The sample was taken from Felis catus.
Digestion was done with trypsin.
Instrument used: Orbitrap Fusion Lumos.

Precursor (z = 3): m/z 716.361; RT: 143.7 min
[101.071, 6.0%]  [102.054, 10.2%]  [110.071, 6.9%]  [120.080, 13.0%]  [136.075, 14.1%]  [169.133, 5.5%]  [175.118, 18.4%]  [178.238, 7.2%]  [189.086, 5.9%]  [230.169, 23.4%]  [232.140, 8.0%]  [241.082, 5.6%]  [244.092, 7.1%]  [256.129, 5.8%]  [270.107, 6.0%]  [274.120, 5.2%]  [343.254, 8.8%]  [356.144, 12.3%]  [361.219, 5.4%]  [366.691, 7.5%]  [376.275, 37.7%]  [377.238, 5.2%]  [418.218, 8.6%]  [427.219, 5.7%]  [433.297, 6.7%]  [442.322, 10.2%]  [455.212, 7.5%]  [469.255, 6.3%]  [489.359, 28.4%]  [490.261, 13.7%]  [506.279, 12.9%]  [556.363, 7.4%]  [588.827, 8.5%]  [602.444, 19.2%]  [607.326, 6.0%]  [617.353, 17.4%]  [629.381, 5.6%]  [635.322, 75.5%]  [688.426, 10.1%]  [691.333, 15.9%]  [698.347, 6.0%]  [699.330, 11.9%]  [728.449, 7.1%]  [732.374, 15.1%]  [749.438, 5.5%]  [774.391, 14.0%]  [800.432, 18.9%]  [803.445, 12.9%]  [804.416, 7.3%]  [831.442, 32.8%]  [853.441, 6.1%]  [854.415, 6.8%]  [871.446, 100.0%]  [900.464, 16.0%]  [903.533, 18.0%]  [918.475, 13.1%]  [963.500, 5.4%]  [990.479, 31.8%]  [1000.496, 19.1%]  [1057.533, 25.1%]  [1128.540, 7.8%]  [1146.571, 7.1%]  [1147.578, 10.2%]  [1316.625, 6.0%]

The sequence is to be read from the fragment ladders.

Precursor m/z 716.361 at 3+ works out to 2146.061 Da neutral mass.

y ladder (C-terminus first), start = water + proton (19.018):
y1 175.118: +156.100 = R
y3 469.255: +294.137 = maybe F + F
y? 774.391: +305.136 = an unresolved gap
y? 871.446: +97.055 = P
y? 1128.540: +257.094 = a gap (could be C(+57.02) + P, or E + Q, in either order)
y? 1316.625: +188.085 = a gap (could be S + T, in either order)
Step from the last y ion to MH+: 830.44 = an unresolved gap

b ladder as read from the N-terminus, with a proton (1.007) as the base:
b1 377.238: +376.231 = F with the terminal +229.16
b2 506.279: +129.041 = E
b3 635.322: +129.043 = E
b4 732.374: +97.052 = P
b5 831.442: +99.068 = V
b6 918.475: +87.033 = S
b8 1147.578: +229.103 = a gap (could be Q + T, in either order)

Given the precursor mass, the b ion at 918.475 and the y ion at 1128.540 break bonds that are 101.06 apart: T
Given the precursor mass, the b ion at 1147.578 and the y ion at 1128.540 break bonds that are 128.04 apart: Q
Given the precursor mass, the b ion at 1147.578 and the y ion at 871.446 break bonds that are 129.05 apart: E

Together the steps give (tmt)-FEEPVSTQEP(305.136 Da)(294.137 Da)R, with each open stretch written as its mass.

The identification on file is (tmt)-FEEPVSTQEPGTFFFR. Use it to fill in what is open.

- GTF: calculated 305.138, observed 305.136
- FF: calculated 294.137, observed 294.137
Whole peptide: calculated 2146.057 Da, measured 2146.061.

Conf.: almost certain
Peak labels:
175.118: y1+
469.255: y3+
774.391: y6+
871.446: y7+
1128.540: y9+
1316.625: y11+
377.238: b1+
506.279: b2+
635.322: b3+
732.374: b4+
831.442: b5+
918.475: b6+
1147.578: b8+
853.441: y7-H2O+
854.415: y7-NH3+
427.219: y7-H2O++
900.464: b6-H2O+
607.326: a3+
803.445: a5+
189.086: int(ST)
256.129: int(PGT)
356.144: int(EEP)
455.212: int(EEPV)
101.071: immonium Q
102.054: immonium E
120.080: immonium F
230.169: tag ion